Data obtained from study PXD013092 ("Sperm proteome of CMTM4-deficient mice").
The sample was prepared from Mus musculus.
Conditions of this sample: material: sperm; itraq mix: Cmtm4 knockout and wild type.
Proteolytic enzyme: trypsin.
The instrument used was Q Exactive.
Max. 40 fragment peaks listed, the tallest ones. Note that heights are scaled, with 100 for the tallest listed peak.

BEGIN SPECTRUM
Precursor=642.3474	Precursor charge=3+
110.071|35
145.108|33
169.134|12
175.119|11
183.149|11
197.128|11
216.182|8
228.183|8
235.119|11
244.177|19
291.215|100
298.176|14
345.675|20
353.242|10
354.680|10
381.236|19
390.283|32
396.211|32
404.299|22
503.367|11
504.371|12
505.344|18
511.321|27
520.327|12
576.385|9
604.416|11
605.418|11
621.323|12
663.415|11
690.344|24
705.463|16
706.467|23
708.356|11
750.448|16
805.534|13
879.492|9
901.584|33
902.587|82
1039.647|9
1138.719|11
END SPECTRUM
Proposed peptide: (itraq4)-HNPQSPLQESSATLK(itraq4)
Est. probability: 0.99
Other candidates: -
Molecular formula: C77[13C]6H137N23[15N]2O27; Theoretical neutral mass: 1924.0258 Da; Mass error: -2.8 ppm; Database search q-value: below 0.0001; Observed mass: 1924.020 Da; Order not fixed by the main ion series: H1-N2, P3-Q4, P6-Q8
Peak identities: y1 at 291.215 | y2 at 404.299 | y3 at 505.344 | y4 at 576.385 | y5 at 663.415 | y6 at 750.448 | y7 at 879.492 | b2 at 396.211 | b4 at 621.323 | b5 at 708.356 | b5^2+ at 354.680 | b5-18 at 690.344 | b5-18^2+ at 345.675 | int. SPL at 298.176 | H immonium at 110.071 | intact tag at 145.108